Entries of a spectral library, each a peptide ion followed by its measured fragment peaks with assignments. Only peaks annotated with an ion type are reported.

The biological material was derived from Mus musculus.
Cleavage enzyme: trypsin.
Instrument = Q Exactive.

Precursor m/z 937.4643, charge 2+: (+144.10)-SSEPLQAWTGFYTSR
120.081 (24)(immonium F) 136.076 (47)(immonium Y) 145.108 (100)(cleaved tag) 158.092 (22)(y1-NH3) 159.091 (23)(immonium W) 175.119 (88)(y1) 232.141 (24)(b1) 306.146 (13)(TGF internal) 319.173 (17)(b2) 339.202 (24)(PLQ internal)
420.220 (32)(a3) 430.206 (14)(b3-H2O) 448.216 (68)(b3) 545.268 (15)(b4) 658.352 (14)(b5) 730.352 (17)(y6) 831.406 (18)(y7) 1017.480 (23)(y8) 1088.514 (22)(y9) 1426.715 (36)(y12)
P(correct): 0.99

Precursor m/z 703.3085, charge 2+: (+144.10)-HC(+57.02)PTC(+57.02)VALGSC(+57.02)
110.071 (3)(immonium H) 133.043 (19)(immonium C(cam)) 145.061 (3)(GS internal) 145.108 (7)(cleaved tag) 157.133 (5)(AL-CO internal) 171.113 (5)(VA internal) 179.048 (100)(y1) 185.128 (3)(AL internal) 248.070 (8)(y2-H2O) 266.080 (30)(y2)
282.168 (9)(b1) 305.091 (20)(y3-H2O) 323.101 (8)(y3) 331.143 (3)(C(+57.02)VA internal) 341.127 (4)(C(+57.02)PT-H2O internal) 359.138 (6)(C(+57.02)PT internal) 391.663 (11)(b5-H2O²⁺) 400.668 (26)(b5²⁺) 414.204 (5)(a2) 442.199 (44)(b2)
450.202 (9)(b6²⁺) 458.206 (3)(PTC(+57.02)V internal) 485.722 (3)(b7²⁺) 519.168 (3)(C(+57.02)PTC(+57.02) internal) 622.288 (10)(b4-H2O) 640.300 (10)(b4) 772.338 (7)(a5) 800.330 (23)(b5) 871.406 (9)(a6) 899.398 (15)(b6)
970.435 (18)(b7)
P(correct): 0.99

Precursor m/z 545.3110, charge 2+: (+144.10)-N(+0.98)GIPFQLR
101.071 (5)(immonium Q) 120.081 (12)(immonium F) 145.108 (24)(cleaved tag) 158.092 (14)(y1-NH3) 175.119 (58)(y1) 217.133 (5)(PF-CO internal) 245.128 (8)(PF internal) 260.136 (30)(b1) 271.176 (9)(y2-NH3) 317.157 (31)(b2)
373.187 (27)(PFQ internal) 402.247 (46)(a3) 416.262 (7)(y3) 430.241 (60)(b3) 486.273 (6)(IPFQ internal) 527.291 (5)(b4) 563.331 (5)(y4) 643.355 (26)(y5-NH3) 646.372 (7)(a5) 660.383 (97)(y5)
674.363 (13)(b5) 773.462 (6)(y6) 802.423 (9)(b6) 830.489 (100)(y7)
P(correct): 0.99

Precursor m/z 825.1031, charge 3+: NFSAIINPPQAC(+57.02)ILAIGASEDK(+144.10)
120.081 (48)(immonium F) 133.043 (14)(immonium C(cam)) 145.109 (54)(cleaved tag) 234.123 (32)(a2) 262.118 (30)(b2) 291.215 (100)(y1) 323.170 (20)(PPQ internal) 331.139 (23)(b3-H2O) 394.209 (15)(PPQA internal) 402.177 (34)(b4-H2O)
406.242 (30)(y2) 420.186 (18)(b4) 533.272 (17)(b5) 535.287 (14)(y3) 554.240 (23)(PPQAC(+57.02) internal) 622.316 (26)(y4) 667.323 (20)(PPQAC(+57.02)I internal) 693.358 (16)(y5) 750.375 (78)(y6) 863.469 (18)(y7)
934.499 (20)(y8)
P(correct): 0.99

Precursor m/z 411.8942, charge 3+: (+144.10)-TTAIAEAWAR
102.055 (31)(immonium E) 145.108 (14)(cleaved tag) 155.082 (6)(TA-H2O internal) 158.092 (13)(y1-NH3) 159.092 (50)(immonium W) 173.092 (12)(TA internal) 175.119 (50)(y1) 201.087 (12)(AE internal) 208.108 (8)(y3-NH3²⁺) 218.161 (6)(a1)
229.130 (17)(y2-NH3) 230.129 (13)(AW-CO internal) 246.156 (37)(b1) 258.124 (15)(AW internal) 329.194 (8)(b2-H2O) 347.204 (24)(b2) 390.247 (22)(a3) 400.231 (17)(b3-H2O) 415.208 (8)(y3-NH3) 418.242 (100)(b3)
432.235 (33)(y3) 503.272 (50)(y4) 503.331 (10)(a4) 531.326 (32)(b4) 602.364 (10)(b5) 614.305 (11)(y5-H2O) 632.315 (23)(y5) 703.353 (17)(y6)
P(correct): 0.99